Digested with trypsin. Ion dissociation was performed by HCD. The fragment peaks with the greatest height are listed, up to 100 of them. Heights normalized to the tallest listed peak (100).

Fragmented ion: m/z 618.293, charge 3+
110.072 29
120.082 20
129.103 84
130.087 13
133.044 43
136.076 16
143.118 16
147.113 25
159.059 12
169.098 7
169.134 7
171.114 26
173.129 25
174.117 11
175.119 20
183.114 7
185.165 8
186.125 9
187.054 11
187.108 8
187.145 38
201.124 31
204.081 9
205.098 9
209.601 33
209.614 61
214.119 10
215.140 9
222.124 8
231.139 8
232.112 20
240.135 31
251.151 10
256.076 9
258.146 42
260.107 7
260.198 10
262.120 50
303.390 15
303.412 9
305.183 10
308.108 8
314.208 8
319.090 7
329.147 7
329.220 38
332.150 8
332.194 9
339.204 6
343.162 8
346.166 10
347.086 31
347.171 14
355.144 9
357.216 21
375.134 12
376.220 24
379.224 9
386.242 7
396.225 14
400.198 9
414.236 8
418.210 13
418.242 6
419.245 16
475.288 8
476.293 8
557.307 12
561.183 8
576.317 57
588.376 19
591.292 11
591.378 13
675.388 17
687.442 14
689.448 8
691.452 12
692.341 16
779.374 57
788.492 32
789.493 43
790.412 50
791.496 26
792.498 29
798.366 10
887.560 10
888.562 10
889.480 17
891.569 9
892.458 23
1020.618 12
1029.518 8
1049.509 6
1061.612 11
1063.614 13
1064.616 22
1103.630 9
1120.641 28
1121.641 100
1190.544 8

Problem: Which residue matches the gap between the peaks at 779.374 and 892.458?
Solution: Taking the difference yields 113.084, in agreement with leucine or isoleucine (L/I), residue mass 113.084.

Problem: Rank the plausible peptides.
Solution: {"EKFC[Carbamidomethyl]VC[Carbamidomethyl]HLSTGDMLR": "almost certain"}

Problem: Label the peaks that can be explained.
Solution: imm H at 110.07; imm F at 120.08; imm C(cam) at 133.04; y1 at 175.12; b2-18 at 240.14; b2 at 258.15; y3 at 419.25; y5 at 591.29; y6 at 692.34; y7 at 779.37; y13^2 at 798.37; y8 at 892.46; y9 at 1029.52